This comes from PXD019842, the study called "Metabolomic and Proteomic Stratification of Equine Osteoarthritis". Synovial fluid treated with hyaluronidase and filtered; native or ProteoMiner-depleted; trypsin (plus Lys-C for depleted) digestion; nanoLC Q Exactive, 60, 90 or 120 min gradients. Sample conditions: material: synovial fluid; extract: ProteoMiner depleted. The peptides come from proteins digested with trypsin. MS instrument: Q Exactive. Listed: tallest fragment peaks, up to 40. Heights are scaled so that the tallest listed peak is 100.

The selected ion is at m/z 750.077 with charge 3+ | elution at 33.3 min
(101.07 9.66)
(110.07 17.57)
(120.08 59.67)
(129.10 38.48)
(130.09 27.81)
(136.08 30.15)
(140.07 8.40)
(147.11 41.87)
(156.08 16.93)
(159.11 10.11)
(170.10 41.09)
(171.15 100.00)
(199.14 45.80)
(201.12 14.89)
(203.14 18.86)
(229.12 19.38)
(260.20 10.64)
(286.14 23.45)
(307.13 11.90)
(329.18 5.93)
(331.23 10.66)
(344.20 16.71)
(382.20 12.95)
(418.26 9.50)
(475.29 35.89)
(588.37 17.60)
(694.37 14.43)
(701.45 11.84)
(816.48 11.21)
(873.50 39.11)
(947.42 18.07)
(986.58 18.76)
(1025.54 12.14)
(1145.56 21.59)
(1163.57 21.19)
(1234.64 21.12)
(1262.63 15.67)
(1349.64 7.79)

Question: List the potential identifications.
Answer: VVEESARASFSVLGDILGSAIK (99%)

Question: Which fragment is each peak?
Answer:
120.08,imm. F
129.10,y1-H2O
130.09,y1-NH3
147.11,y1
171.15,a2
199.14,b2
201.12,y4-NH3++
229.12,int. VE
260.20,y2
286.14,int. LGD
329.18,int. LGSA
331.23,y3
418.26,y4
475.29,y5
588.37,y6
701.45,y7
816.48,y8
873.50,y9
986.58,y10
1025.54,y20++
1145.56,b11-H2O
1163.57,b11
1234.64,a12
1262.63,b12